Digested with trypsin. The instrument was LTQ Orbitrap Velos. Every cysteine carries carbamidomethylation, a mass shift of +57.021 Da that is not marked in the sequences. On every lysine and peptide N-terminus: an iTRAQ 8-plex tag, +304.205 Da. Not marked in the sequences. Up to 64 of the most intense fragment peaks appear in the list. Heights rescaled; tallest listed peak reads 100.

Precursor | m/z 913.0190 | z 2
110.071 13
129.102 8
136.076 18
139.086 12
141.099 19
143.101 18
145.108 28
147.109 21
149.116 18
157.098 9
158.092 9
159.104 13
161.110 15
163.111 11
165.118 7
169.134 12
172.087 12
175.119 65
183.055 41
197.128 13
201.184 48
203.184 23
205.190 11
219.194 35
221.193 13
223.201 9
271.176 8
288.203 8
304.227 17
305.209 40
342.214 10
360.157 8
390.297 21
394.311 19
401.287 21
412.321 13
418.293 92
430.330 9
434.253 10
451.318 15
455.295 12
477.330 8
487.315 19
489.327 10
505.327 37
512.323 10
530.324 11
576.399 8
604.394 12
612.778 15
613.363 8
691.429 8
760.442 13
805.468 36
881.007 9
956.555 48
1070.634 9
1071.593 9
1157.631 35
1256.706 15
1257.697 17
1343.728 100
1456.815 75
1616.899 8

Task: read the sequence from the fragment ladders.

The precursor, m/z 913.0190 with charge state 2+, has neutral mass 1824.023 Da.

y ladder as read from the C-terminus, with water plus a proton (19.018) as the base:
y1 175.119: +156.101 = R
y2 288.203: +113.084 = L/I
y3 401.287: +113.084 = L/I
y4 530.324: +129.037 = E
Interval from the last y ion to the full peptide (MH+): 1294.71 = an open gap

b series, read from the N-terminus, beginning at a proton (1.007):
b1 418.293: +417.286 = L/I with the terminal +304.21
b2 505.327: +87.034 = S
b3 604.394: +99.067 = V
b4 691.429: +87.035 = S
b5 805.468: +114.039 = N

From b 805.468, y 530.324 and the neutral mass: 490.25 = an open gap

These singly charged ions give only part of the sequence: LSVSN[490.25 Da]ELLR. Leu and Ile weigh the same, so both are written L.

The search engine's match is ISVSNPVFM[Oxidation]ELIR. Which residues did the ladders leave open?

PVFM[Oxidation] weighs 490.225, for the gap of 490.25.
The peptide's calculated mass is 1824.012 Da.

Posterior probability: 99%
Marked peaks: 175.119 [y1] | 288.203 [y2] | 401.287 [y3] | 530.324 [y4] | 418.293 [b1] | 505.327 [b2] | 604.394 [b3] | 691.429 [b4] | 805.468 [b5] | 158.092 [y1-NH3] | 271.176 [y2-NH3] | 512.323 [y4-H2O] | 613.363 [y5-CH4SO] | 956.555 [y8-CH4SO] | 1157.631 [y10-CH4SO] | 1343.728 [y12-CH4SO] | 487.315 [b2-H2O] | 390.297 [a1] | 477.330 [a2] | 576.399 [a3] | 881.007 [p-CH4SO(2+)] | 305.209 [tag ion]